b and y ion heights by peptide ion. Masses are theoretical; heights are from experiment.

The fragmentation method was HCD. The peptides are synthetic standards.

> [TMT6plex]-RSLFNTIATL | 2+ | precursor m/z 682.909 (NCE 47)
132.102 25 y1
233.150 35 y2
304.187 1 y3
386.271 19 b1
424.253 100 b5++
473.303 8 b2
474.777 42 b6++
518.318 2 y5
531.319 11 b7++
566.837 1 b8++
586.387 8 b3
733.456 14 b4
847.499 27 b5
948.546 13 b6
1061.630 3 b7

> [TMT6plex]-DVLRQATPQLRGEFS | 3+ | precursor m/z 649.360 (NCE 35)
106.050 13 y1
253.118 30 y2
298.145 3 y5++
345.197 42 b1
357.229 82 b4++
421.258 17 b5++
444.266 41 b2
456.777 14 b6++
467.243 27 y8++
507.301 51 b7++
557.350 43 b3
595.283 5 y5
619.856 57 b9++
676.398 32 b10++
708.367 15 y6
713.451 7 b4
751.907 6 y13++
801.442 53 y14++
836.426 10 y7
933.479 100 y8
1034.526 15 y9
1105.564 15 y10
1233.622 16 y11

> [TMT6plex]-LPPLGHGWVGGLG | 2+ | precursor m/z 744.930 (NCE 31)
189.123 2 y2
303.166 2 y4
343.254 45 b1
402.235 5 y5
422.766 23 b6++
440.307 3 b2
451.276 100 b7++
544.316 70 b8++
588.314 2 y6
593.850 56 b9++
622.361 22 b10++
645.336 1 y7
650.444 7 b4
650.872 59 b11++
707.414 22 b12++
782.394 3 y8
839.416 3 y9
844.524 12 b6
901.546 7 b7
1049.553 2 y11
1087.625 4 b8
1146.605 23 y12
1186.693 1 b9

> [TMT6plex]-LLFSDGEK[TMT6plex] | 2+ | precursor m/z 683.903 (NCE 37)
343.254 100 b1
376.276 40 y1
456.338 60 b2
505.318 7 y2
562.340 91 y3
603.407 26 b3
677.367 17 y4
690.439 9 b4
764.399 37 y5
805.466 45 b5
862.487 5 b6
911.467 39 y6
991.530 11 b7
1024.551 34 y7

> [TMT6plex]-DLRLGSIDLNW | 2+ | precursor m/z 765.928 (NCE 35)
205.097 6 y1
319.140 7 y2
345.197 18 b1
392.748 1 b5++
436.264 3 b6++
458.281 1 b2
492.806 3 b7++
550.319 100 b8++
606.861 10 b9++
614.382 2 b3
663.883 34 b10++
984.604 1 b7
1099.631 8 b8
1186.658 7 y10
1212.715 2 b9
1326.758 2 b10

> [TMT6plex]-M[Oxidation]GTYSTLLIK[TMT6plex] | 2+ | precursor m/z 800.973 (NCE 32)
376.276 100 y1
377.206 15 b1
434.227 4 b2
489.360 51 y2
535.275 8 b3
602.444 37 y3
698.338 7 b4
715.528 24 y4
785.370 5 b5
816.576 22 y5
886.418 9 b6
903.608 26 y6
999.502 14 b7
1066.671 27 y7
1112.586 16 b8
1167.719 5 y8
1224.740 27 y9

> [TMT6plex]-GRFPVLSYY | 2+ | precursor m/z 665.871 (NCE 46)
182.081 77 y1
287.192 31 b1
344.211 77 b4++
345.145 38 y2
393.745 69 b5++
443.293 100 b2
450.287 31 b6++
493.803 15 b7++
575.335 23 b8++
590.361 15 b3
687.414 38 b4
786.482 54 b5
899.566 15 b6

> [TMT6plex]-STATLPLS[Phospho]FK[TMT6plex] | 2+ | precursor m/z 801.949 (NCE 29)
317.202 20 b1
376.276 39 y1
418.250 13 b2
489.287 21 b3
523.344 35 y2
590.335 43 b4
703.419 100 b5
900.479 11 y5
913.556 7 b7

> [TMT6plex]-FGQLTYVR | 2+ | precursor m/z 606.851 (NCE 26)
175.119 100 y1
377.239 27 b1
562.319 27 b3

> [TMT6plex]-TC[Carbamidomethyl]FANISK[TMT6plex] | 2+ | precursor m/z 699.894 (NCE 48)
331.218 97 b1
376.276 55 y1
463.308 52 y2
491.249 100 b2
576.392 15 y3
638.317 53 b3
690.435 12 y4
709.354 43 b4
761.472 7 y5
823.397 47 b5
936.481 3 b6
1068.571 1 y7

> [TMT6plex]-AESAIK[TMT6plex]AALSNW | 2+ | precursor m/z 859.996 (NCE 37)
205.097 5 y1
301.207 26 b1
319.140 7 y2
406.172 2 y3
430.250 29 b2
517.282 14 b3
529.834 41 b6++
565.353 52 b7++
588.319 29 b4
600.871 100 b8++
657.413 56 b9++
700.929 32 b10++
701.403 31 b5
757.951 38 b11++
1018.588 7 y7
1058.661 4 b6
1129.698 4 b7
1131.672 3 y8
1200.735 2 b8
1202.709 1 y9
1289.741 2 y10